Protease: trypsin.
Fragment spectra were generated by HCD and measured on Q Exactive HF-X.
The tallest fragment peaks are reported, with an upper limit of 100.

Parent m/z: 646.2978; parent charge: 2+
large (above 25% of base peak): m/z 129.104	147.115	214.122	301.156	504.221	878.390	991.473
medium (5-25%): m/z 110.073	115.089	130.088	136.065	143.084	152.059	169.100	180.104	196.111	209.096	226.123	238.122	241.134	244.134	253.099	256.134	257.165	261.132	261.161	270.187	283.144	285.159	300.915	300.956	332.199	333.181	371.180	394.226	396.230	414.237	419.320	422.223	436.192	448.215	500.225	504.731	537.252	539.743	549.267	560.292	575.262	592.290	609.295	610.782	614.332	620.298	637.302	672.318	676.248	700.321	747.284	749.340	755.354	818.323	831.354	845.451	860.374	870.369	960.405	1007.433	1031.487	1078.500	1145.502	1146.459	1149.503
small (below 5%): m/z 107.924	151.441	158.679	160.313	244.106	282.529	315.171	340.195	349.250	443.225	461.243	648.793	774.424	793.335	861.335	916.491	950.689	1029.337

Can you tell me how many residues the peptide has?
Residue count: 12.

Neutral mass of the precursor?
1290.581 Da, which is the difference m/z − 1.00728 multiplied by 2.

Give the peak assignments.
110.073 is imm. H | 115.089 is a2 | 129.104 is y1-H2O | 130.088 is y1-NH3 | 143.084 is b2 | 147.115 is y1 | 196.111 is b3-H2O | 214.122 is b3 | 244.134 is y2-NH3 | 257.165 is a4 | 261.161 is y2 | 285.159 is b4 | 315.171 is y3-NH3 | 332.199 is y3 | 394.226 is a5 | 422.223 is b5 | 443.225 is y4-H2O | 461.243 is y4 | 504.221 is y8++ | 537.252 is b6 | 539.743 is y9++ | 575.262 is y10++ | 592.290 is y5 | 610.782 is y11++ | 637.302 is prec-H2O++ | 672.318 is a7 | 700.321 is b7 | 755.354 is y6 | 831.354 is b8 | 870.369 is y7 | 960.405 is b9 | 1007.433 is y8 | 1078.500 is y9 | 1145.502 is b11 | 1149.503 is y10

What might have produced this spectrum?
AAAAHDYMEANK
Chance of being right: 99%

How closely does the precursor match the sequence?
The expected m/z is 646.2904, making the error +11.4 ppm.

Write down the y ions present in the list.
y1, y2, y3, y4, y5, y6, y7, y8, y9, y10 and y11.

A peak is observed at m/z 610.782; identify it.
Peak m/z 610.782 -> y11++: the last 11 residues (AAAHDYMEANK), charge 2+.